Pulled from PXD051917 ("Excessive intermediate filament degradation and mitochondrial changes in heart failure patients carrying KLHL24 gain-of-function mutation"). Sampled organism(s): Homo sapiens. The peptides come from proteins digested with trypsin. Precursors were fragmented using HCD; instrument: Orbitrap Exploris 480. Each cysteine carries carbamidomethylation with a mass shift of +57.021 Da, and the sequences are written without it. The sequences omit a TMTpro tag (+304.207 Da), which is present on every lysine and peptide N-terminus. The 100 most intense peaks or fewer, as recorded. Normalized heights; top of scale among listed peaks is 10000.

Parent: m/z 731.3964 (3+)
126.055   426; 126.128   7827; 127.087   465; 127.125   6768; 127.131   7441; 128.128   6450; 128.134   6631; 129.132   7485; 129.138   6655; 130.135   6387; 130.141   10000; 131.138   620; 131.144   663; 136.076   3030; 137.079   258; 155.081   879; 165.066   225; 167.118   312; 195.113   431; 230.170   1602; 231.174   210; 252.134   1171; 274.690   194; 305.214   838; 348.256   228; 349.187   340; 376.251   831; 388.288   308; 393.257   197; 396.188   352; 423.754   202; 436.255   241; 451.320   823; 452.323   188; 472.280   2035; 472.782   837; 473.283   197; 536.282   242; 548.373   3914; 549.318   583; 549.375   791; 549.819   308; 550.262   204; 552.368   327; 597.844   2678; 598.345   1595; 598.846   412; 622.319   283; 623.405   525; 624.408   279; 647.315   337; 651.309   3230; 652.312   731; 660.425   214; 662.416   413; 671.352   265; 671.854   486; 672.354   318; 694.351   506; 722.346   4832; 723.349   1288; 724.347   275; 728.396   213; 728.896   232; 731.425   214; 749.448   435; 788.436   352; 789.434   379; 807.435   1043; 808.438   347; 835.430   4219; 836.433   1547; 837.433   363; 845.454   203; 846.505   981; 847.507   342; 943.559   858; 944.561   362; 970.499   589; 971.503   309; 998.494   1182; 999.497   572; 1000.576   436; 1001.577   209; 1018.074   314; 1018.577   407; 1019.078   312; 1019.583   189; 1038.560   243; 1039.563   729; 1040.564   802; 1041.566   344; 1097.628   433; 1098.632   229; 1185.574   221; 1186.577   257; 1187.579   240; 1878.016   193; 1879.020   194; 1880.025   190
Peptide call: ACDALYPPGPPSNPK
Est. probability: 99%
Modifications: only the fixed ones | Chemical formula: C86[13C]14H156N20[15N]4O28S | Calculated monoisotopic mass: 2191.1593 Da | Bonds covered: 14 of 14 | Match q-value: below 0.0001 | Protein match: Titin (TTN, Q8WZ42) | Position in protein: 25923-25937 | Species: Homo sapiens | Stretches of unproven order: none
Ions assigned: 126.128: tag reporter | 127.087: PG-CO internal | 127.125: tag reporter | 127.131: tag reporter | 128.128: tag reporter | 128.134: tag reporter | 129.132: tag reporter | 129.138: tag reporter | 130.135: tag reporter | 130.141: tag reporter | 131.138: tag reporter | 131.144: tag reporter | 136.076: Imm-Y | 137.079: Imm-Y 13C | 155.081: PG internal | 167.118: PP-CO internal | 195.113: PP internal | 252.134: PPG internal | 274.690: y2++ | 305.214: cleaved tag | 348.256: a1 | 349.187: PPGP internal | 376.251: b1 | 396.188: PPSN internal | 423.754: y5++ | 451.320: y1 | 452.323: y1 13C | 472.280: y6++ | 472.782: y6++ 13C | 473.283: y6++ 13C2 | 536.282: b2 | 548.373: y2 | 549.318: y8++ | 549.375: y2 13C | 549.819: y8++ 13C | 550.262: PGPPSN internal | 597.844: y9++ | 598.345: y9++ 13C | 598.846: y9++ 13C2 | 651.309: b3 | 652.312: b3 13C | 662.416: y3 | 694.351: a4 | 722.346: b4 | 723.349: b4 13C | 724.347: b4 13C2 | 749.448: y4 | 807.435: a5 | 808.438: a5 13C | 835.430: b5 | 836.433: b5 13C | 837.433: b5 13C2 | 846.505: y5 | 847.507: y5 13C | 943.559: y6 | 944.561: y6 13C | 970.499: a6 | 971.503: a6 13C | 998.494: b6 | 999.497: b6 13C | 1000.576: y7 | 1001.577: y7 13C | 1097.628: y8 | 1098.632: y8 13C